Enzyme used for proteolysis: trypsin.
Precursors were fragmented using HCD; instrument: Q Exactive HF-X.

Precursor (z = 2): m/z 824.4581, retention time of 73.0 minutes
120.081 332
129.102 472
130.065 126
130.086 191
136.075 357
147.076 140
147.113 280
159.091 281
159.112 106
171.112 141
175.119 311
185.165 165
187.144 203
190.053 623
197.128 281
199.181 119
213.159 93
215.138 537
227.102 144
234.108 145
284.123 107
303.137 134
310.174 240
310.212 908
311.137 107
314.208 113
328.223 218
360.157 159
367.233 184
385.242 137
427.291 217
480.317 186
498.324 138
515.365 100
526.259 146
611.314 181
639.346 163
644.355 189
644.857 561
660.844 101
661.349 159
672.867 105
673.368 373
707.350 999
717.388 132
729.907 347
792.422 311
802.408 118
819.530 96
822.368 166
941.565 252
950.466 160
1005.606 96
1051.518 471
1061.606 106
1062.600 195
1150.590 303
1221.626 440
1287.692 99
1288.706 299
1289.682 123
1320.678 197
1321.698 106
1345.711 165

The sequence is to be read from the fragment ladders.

A neutral mass of 1646.902 Da follows from the precursor at m/z 824.4581 with charge 2+.

y ladder, starting at 19.018 for water plus a proton, read from the C-terminus:
y1 147.113: +128.095 = K
y2 310.174: +163.061 = Y
y(n) 707.350: +397.176 = an unresolved gap
y(n) 822.368: +115.018 = D
y(n) 950.466: +128.098 = K
y(n) 1051.518: +101.052 = T
y(n) 1150.590: +99.072 = V
y(n) 1221.626: +71.036 = A
y(n) 1320.678: +99.052 = V
Spacing between the final y ion and MH+: 327.23 = an unresolved gap

b series, read from the N-terminus, starting from a proton (1.007):
b2 215.138: +214.131 = perhaps L/I + T (order unknown)
b3 328.223: +113.085 = L/I
b4 427.291: +99.068 = V
b5 498.324: +71.033 = A
b(n) 941.565: +443.241 = an unresolved gap

These steps get as far as (214.131 Da)LVAVTKD(397.176 Da)YK, leaving the gaps open. L = Leu or Ile.

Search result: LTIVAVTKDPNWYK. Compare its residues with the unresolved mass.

- LT: calculated 214.132, observed 214.131
- PNW: calculated 397.175, observed 397.176
Whole peptide: calculated 1646.903 Da, measured 1646.902.

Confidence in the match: 99%
Assignments:
* 129.10 = y1-H2O
* 130.09 = y1-NH3
* 136.08 = Y immonium
* 147.11 = y1
* 159.09 = W immonium
* 171.11 = internal-VA
* 185.17 = internal-IV-CO
* 187.14 = a2
* 197.13 = b2-H2O
* 213.16 = internal-IV
* 215.14 = b2
* 310.17 = y2
* 310.21 = b3-H2O
* 314.21 = internal-TIV
* 328.22 = b3
* 385.24 = internal-TIVA
* 427.29 = b4
* 480.32 = b5-H2O
* 498.32 = b5
* 526.26 = y8++
* 611.31 = y10++
* 660.84 = y11++
* 661.35 = b12-NH3++
* 707.35 = y5
* 717.39 = y12++
* 822.37 = y6
* 941.57 = b9
* 950.47 = y7
* 1051.52 = y8
* 1150.59 = y9
* 1221.63 = y10
* 1320.68 = y11
* 1321.70 = b12-NH3